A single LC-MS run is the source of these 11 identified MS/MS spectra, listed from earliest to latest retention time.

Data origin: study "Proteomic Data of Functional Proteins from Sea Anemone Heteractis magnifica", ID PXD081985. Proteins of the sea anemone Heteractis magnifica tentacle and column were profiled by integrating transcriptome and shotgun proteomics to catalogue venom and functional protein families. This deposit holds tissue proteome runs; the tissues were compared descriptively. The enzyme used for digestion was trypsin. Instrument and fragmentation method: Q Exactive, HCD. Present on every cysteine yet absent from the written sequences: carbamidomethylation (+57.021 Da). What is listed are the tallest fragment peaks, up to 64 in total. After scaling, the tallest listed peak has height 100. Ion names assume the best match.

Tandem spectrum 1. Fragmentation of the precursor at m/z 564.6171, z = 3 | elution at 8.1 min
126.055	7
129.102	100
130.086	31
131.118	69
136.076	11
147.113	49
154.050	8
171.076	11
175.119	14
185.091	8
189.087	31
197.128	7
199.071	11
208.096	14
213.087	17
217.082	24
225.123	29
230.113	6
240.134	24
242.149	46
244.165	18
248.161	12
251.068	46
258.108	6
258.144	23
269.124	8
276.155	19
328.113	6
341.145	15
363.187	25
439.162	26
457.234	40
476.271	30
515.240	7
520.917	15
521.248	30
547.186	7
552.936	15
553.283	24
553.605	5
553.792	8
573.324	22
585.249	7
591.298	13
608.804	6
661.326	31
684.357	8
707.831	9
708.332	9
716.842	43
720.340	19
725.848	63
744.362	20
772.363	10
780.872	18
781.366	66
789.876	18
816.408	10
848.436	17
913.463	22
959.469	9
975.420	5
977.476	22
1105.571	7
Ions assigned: 129.102 [y1-H2O], 130.086 [y1-NH3], 147.113 [y1], 189.087 [int(ES-CO)], 199.071 [int(ES-H2O)], 217.082 [int(ES)], 225.123 [b2-NH3], 230.113 [int(QE-CO)], 242.149 [b2], 258.108 [int(QE)], 258.144 [y2-H2O], 276.155 [y2], 363.187 [y3], 476.271 [y4], 591.298 [y5], 608.804 [y10-H2O²⁺], 661.326 [y11²⁺], 716.842 [y12-H2O²⁺], 720.340 [y6], 725.848 [y12²⁺], 780.872 [y13-H2O²⁺], 781.366 [y13-NH3²⁺], 789.876 [y13²⁺], 848.436 [y7], 959.469 [y8-H2O], 977.476 [y8], 1105.571 [y9]
Call: LQESEKEKEDLSEK
ID confidence: almost certain
Calculated monoisotopic mass: 1690.8261 Da
Backbone bonds with an ion: 12 of 13

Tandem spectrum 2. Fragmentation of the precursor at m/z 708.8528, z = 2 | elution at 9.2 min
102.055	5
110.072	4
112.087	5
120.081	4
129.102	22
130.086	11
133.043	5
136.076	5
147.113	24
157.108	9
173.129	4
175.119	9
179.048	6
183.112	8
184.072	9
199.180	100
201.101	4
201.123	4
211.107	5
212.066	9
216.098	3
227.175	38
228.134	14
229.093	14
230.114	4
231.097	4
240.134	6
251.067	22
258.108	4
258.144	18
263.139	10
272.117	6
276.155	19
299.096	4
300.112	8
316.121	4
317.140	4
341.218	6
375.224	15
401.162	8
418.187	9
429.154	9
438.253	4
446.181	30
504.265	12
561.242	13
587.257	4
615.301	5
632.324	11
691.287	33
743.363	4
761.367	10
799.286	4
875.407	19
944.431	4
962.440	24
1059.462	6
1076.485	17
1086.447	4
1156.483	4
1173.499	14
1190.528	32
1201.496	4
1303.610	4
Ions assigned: 102.055 [immonium E], 129.102 [y1-H2O], 130.086 [y1-NH3], 147.113 [y1], 199.180 [a2], 227.175 [b2], 228.134 [int(LN)], 229.093 [int(NN)], 230.114 [int(EQ-CO)], 258.108 [int(EQ)], 258.144 [y2-H2O], 276.155 [y2], 341.218 [b3], 375.224 [y3], 504.265 [y4], 587.257 [y10-NH3²⁺], 615.301 [y5-NH3], 632.324 [y5], 743.363 [y6-H2O], 761.367 [y6], 875.407 [y7], 944.431 [y8-H2O], 962.440 [y8], 1059.462 [y9-NH3], 1076.485 [y9], 1173.499 [y10-NH3], 1190.528 [y10], 1303.610 [y11]
Call: ILNNSNEQEVEK
ID confidence: almost certain
Calculated monoisotopic mass: 1415.6892 Da
Backbone bonds with an ion: 11 of 11

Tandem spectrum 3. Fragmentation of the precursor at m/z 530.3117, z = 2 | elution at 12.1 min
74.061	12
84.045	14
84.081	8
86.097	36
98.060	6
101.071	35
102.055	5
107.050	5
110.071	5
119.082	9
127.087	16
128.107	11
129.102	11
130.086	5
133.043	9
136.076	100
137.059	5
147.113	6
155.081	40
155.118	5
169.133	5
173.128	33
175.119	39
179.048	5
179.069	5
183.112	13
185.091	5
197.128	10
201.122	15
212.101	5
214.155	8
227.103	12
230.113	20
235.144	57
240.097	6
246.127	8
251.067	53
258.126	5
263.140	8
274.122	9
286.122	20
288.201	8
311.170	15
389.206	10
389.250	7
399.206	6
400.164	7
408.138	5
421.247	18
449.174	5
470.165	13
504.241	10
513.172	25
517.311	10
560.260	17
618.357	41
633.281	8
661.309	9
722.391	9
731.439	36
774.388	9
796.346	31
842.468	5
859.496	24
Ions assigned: 74.061 [immonium T], 84.045 [immonium Q-NH3], 86.097 [immonium L/I], 101.071 [immonium Q], 173.128 [a2], 175.119 [y1], 183.112 [b2-H2O], 201.122 [b2], 288.201 [y2], 311.170 [b3-H2O], 389.250 [y3], 421.247 [y7-H2O²⁺], 517.311 [y4], 618.357 [y5], 731.439 [y6], 842.468 [y7-NH3], 859.496 [y7]
Call: VTQITQTIR
ID confidence: almost certain
Calculated monoisotopic mass: 1058.6084 Da
Backbone bonds with an ion: 7 of 8

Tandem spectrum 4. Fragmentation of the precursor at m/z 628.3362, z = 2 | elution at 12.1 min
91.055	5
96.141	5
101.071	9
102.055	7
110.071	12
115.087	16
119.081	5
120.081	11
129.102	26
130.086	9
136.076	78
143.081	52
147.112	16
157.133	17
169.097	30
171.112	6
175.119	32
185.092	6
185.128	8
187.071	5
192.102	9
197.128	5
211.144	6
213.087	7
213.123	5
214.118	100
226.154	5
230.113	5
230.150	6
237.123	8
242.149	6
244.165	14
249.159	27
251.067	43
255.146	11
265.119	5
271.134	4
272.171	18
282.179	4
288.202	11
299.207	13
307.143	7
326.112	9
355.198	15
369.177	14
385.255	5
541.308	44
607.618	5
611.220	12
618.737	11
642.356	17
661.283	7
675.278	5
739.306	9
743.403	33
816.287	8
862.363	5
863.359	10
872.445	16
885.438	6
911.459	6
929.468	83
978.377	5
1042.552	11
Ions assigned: 102.055 [immonium E], 115.087 [a2], 143.081 [b2], 157.133 [int(AL-CO)], 169.097 [int(PA)], 171.112 [int(LG)], 175.119 [y1], 185.128 [int(AL)], 187.071 [int(GE)], 214.118 [b3], 242.149 [int(ALG)], 255.146 [y2-NH3], 272.171 [y2], 541.308 [y5], 642.356 [y6], 743.403 [y7], 872.445 [y8], 911.459 [y9-H2O], 929.468 [y9], 1042.552 [y10]
Call: AAALGETTPATPR
ID confidence: almost certain
Calculated monoisotopic mass: 1254.6568 Da
Backbone bonds with an ion: 9 of 12

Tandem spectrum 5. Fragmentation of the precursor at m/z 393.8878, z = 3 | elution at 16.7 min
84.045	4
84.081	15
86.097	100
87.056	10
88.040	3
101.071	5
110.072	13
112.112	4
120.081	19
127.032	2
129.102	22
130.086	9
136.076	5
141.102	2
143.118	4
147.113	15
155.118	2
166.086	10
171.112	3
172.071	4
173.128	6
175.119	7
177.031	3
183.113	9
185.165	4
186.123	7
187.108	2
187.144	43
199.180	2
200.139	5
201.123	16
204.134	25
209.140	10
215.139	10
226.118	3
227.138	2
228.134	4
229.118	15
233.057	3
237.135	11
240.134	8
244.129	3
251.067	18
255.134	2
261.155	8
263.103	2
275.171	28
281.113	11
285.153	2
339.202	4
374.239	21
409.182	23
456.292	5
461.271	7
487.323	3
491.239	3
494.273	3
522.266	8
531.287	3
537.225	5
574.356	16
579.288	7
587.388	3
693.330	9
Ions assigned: 84.081 [immonium K-NH3], 86.097 [immonium L/I], 87.056 [immonium N], 88.040 [immonium D], 110.072 [immonium H], 129.102 [y1-H2O], 130.086 [y1-NH3], 143.118 [int(LG-CO)], 147.113 [y1], 171.112 [int(LG)], 172.071 [int(GN)], 186.123 [y2-H2O], 187.108 [y2-NH3], 200.139 [int(NI-CO)], 201.123 [int(DL-CO)], 204.134 [y2], 209.140 [a2], 228.134 [int(NI)], 229.118 [int(DL)], 237.135 [b2], 275.171 [y3], 285.153 [int(LGN)], 374.239 [y4], 409.182 [b4], 487.323 [y5], 494.273 [a5], 522.266 [b5], 579.288 [b6], 693.330 [b7]
Call: HVGDLGNIVAGK
ID confidence: almost certain
Calculated monoisotopic mass: 1178.6408 Da
Backbone bonds with an ion: 9 of 11

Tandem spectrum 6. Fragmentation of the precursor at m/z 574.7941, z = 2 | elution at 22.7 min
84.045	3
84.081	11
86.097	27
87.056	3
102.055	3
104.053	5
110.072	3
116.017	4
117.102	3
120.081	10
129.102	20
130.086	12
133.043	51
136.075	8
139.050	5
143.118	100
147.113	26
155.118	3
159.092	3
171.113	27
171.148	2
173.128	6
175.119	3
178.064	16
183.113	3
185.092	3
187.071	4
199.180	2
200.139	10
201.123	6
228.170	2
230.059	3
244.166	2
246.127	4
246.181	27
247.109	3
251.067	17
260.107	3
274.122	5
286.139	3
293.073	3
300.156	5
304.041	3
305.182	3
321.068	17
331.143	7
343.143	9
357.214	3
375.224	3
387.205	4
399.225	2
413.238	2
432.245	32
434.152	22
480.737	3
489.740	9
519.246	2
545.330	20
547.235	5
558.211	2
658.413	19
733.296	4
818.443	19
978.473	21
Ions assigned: 84.045 [immonium E-H2O], 84.081 [immonium K-NH3], 86.097 [immonium L/I], 102.055 [immonium E], 129.102 [y1-H2O], 130.086 [y1-NH3], 133.043 [immonium C(cam)], 143.118 [a2], 147.113 [y1], 171.113 [b2], 187.071 [int(GE)], 228.170 [y2-H2O], 246.127 [int(CL-CO)], 246.181 [y2], 260.107 [int(VC)], 274.122 [int(CL)], 286.139 [int(GEV)], 293.073 [int(CC-CO)], 300.156 [int(IGE)], 321.068 [int(CC)], 331.143 [b3], 357.214 [y3-H2O], 375.224 [y3], 387.205 [int(CLI)], 399.225 [int(IGEV)], 413.238 [int(LIGE)], 432.245 [y4], 434.152 [int(CCL)], 480.737 [y8-H2O²⁺], 489.740 [y8²⁺], 545.330 [y5], 547.235 [int(CCLI)], 658.413 [y6], 818.443 [y7], 978.473 [y8]
Call: AVCCLIGEVK
ID confidence: almost certain
Calculated monoisotopic mass: 1147.5730 Da
Backbone bonds with an ion: 8 of 9

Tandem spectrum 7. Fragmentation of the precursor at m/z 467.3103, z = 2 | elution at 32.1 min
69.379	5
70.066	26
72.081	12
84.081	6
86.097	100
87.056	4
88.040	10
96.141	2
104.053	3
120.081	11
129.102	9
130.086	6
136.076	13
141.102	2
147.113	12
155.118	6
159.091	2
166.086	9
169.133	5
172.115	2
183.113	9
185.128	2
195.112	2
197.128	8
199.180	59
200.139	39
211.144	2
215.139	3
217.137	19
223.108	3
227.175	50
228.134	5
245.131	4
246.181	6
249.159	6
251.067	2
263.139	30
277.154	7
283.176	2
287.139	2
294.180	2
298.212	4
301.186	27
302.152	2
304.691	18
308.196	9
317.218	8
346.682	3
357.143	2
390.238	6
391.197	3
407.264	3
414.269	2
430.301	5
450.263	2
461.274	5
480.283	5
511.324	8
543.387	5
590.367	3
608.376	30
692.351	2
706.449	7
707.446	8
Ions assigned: 70.066 [immonium P], 72.081 [immonium V], 84.081 [immonium K-NH3], 86.097 [immonium L/I], 129.102 [y1-H2O], 130.086 [y1-NH3], 147.113 [y1], 169.133 [int(VP-CO)], 195.112 [int(PP)], 197.128 [int(VP)], 199.180 [a2], 211.144 [int(PL)], 227.175 [b2], 283.176 [y3-H2O], 294.180 [int(VPP)], 301.186 [y3], 304.691 [y6²⁺], 308.196 [int(PPL)], 407.264 [int(IVPP)], 414.269 [y4], 511.324 [y5], 608.376 [y6], 707.446 [y7]
Call: IIVPPLPGK
ID confidence: almost certain
Calculated monoisotopic mass: 932.6059 Da
Backbone bonds with an ion: 6 of 8

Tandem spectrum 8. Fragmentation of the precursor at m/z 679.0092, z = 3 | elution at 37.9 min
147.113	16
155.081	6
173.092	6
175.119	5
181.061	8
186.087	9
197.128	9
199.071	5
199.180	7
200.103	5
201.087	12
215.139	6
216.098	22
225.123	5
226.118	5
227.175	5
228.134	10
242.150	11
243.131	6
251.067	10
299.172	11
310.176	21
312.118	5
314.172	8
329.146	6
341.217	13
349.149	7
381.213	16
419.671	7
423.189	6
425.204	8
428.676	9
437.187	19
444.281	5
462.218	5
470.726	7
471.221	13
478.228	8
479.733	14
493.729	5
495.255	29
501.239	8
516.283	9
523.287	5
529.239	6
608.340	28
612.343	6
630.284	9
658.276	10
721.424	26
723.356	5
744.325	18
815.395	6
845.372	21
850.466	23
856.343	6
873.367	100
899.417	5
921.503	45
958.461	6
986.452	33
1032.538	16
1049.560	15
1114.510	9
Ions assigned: 147.113 [y1], 173.092 [int(AE-CO)], 186.087 [int(NA)], 199.071 [b2-NH3], 199.180 [int(LL-CO)], 200.103 [int(QA)], 201.087 [int(AE)], 215.139 [int(EL-CO)], 216.098 [b2], 225.123 [int(EL-H2O)], 227.175 [int(LL)], 228.134 [int(LN)], 242.150 [int(LQ)], 243.131 [int(EL)], 299.172 [int(LNA)], 310.176 [y2], 314.172 [int(AEL)], 329.146 [int(QAE)], 341.217 [int(LLN)], 349.149 [int(NAY)], 381.213 [y3], 428.676 [b7-NH3²⁺], 437.187 [b7²⁺], 478.228 [y4-NH3], 493.729 [b8²⁺], 495.255 [y4], 501.239 [b4], 516.283 [y9-H2O²⁺], 529.239 [int(EREN)], 608.340 [y5], 630.284 [b5], 721.424 [y6], 744.325 [b6], 845.372 [a7], 850.466 [y7], 856.343 [b7-NH3], 873.367 [b7], 921.503 [y8], 958.461 [a8], 986.452 [b8], 1032.538 [y9-NH3], 1049.560 [y9], 1114.510 [b9]
Call: SQERENELQAELLNAYK
ID confidence: almost certain
Calculated monoisotopic mass: 2034.0018 Da
Backbone bonds with an ion: 14 of 16

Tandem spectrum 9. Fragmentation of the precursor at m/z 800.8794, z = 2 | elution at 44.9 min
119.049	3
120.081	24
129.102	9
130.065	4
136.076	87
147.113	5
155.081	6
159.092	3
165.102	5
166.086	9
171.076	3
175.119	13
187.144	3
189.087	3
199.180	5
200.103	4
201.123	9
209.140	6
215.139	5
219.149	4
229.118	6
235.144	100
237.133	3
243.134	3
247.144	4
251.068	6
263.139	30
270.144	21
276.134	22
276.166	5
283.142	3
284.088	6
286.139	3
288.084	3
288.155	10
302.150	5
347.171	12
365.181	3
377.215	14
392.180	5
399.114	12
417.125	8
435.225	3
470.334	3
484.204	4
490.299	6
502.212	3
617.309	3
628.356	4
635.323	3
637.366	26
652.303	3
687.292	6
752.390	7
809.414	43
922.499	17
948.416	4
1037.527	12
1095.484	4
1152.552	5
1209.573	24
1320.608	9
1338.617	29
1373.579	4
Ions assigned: 120.081 [immonium F], 136.076 [immonium Y], 175.119 [y1], 187.144 [int(IT-CO)], 201.123 [int(VE-CO)], 215.139 [int(IT)], 229.118 [int(VE)], 235.144 [a2], 263.139 [b2], 276.166 [y2], 286.139 [int(VEG)], 288.084 [int(GDD)], 377.215 [y3], 392.180 [b3], 417.125 [int(EGDD)], 490.299 [y4], 637.366 [y5], 752.390 [y6], 809.414 [y7], 922.499 [y8], 1037.527 [y9], 1152.552 [y10], 1209.573 [y11], 1320.608 [y12-H2O], 1338.617 [y12]
Call: YVEGDDIGDFITTR
ID confidence: almost certain
Calculated monoisotopic mass: 1599.7417 Da
Backbone bonds with an ion: 12 of 13

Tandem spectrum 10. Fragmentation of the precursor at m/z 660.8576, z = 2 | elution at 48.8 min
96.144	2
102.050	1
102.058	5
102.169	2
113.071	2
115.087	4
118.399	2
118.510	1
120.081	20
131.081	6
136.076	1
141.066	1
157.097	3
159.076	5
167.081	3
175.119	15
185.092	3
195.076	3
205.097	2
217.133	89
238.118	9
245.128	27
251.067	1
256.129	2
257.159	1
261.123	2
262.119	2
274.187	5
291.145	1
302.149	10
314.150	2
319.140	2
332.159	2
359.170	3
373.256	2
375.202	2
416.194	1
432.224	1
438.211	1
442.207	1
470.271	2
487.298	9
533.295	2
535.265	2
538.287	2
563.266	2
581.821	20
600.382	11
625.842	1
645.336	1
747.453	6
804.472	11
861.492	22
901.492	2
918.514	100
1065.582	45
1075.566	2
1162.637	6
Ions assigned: 120.081 [immonium F], 131.081 [a2], 141.066 [b2-H2O], 157.097 [int(SP-CO)], 159.076 [b2], 167.081 [int(SP-H2O)], 175.119 [y1], 185.092 [int(SP)], 205.097 [int(FG)], 217.133 [int(PF-CO)], 238.118 [b3-H2O], 245.128 [int(PF)], 256.129 [b3], 257.159 [y2-NH3], 262.119 [int(FGG)], 274.187 [y2], 302.149 [int(PFG)], 314.150 [int(SPF-H2O)], 319.140 [int(FGGG)], 332.159 [int(SPF)], 359.170 [int(PFGG)], 373.256 [y3], 375.202 [int(FIN)], 416.194 [int(PFGGG)], 432.224 [int(GFIN)], 442.207 [b5-H2O], 470.271 [y4-NH3], 487.298 [y4], 533.295 [y10²⁺], 581.821 [y11²⁺], 600.382 [y5], 747.453 [y6], 804.472 [y7], 861.492 [y8], 901.492 [y9-NH3], 918.514 [y9], 1065.582 [y10], 1162.637 [y11]
Call: ASPFGGGFINVVR
ID confidence: almost certain
Calculated monoisotopic mass: 1319.6986 Da
Backbone bonds with an ion: 11 of 12

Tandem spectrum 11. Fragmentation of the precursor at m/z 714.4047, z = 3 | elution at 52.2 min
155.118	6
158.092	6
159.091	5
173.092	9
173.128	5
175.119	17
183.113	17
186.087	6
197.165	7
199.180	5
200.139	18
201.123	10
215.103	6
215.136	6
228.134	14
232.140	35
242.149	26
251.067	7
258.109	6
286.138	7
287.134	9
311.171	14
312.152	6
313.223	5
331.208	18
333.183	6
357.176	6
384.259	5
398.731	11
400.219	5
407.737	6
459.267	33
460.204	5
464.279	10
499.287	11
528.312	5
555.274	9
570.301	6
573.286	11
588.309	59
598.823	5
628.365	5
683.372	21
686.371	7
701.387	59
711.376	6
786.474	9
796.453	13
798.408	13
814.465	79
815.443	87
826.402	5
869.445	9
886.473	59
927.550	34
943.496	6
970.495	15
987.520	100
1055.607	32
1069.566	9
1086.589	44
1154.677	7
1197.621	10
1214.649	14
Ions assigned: 158.092 [y1-NH3], 173.092 [int(TA)], 173.128 [int(VT-CO)], 175.119 [y1], 183.113 [int(VT-H2O)], 186.087 [int(AN)], 200.139 [int(QV-CO)], 201.123 [int(VT)], 228.134 [int(QV)], 232.140 [y2], 242.149 [int(LQ)], 258.109 [int(EQ)], 287.134 [int(TAN)], 313.223 [b3], 331.208 [y3], 357.176 [int(NLE)], 384.259 [b4], 398.731 [b8-H2O²⁺], 400.219 [int(QVTA)], 407.737 [b8²⁺], 459.267 [y4], 464.279 [b9²⁺], 499.287 [b5], 528.312 [b10²⁺], 570.301 [y5-H2O], 588.309 [y5], 598.823 [y11-H2O²⁺], 628.365 [b12²⁺], 683.372 [b7-H2O], 701.387 [b7], 786.474 [a8], 796.453 [b8-H2O], 798.408 [y7-NH3], 814.465 [b8], 815.443 [y7], 869.445 [y8-NH3], 886.473 [y8], 927.550 [b9], 970.495 [y9-NH3], 987.520 [y9], 1055.607 [b10], 1069.566 [y10-NH3], 1086.589 [y10], 1154.677 [b11], 1197.621 [y11-NH3], 1214.649 [y11]
Call: KIAADTTLLQVTANLEQVGR
ID confidence: almost certain
Calculated monoisotopic mass: 2140.1852 Da
Backbone bonds with an ion: 15 of 19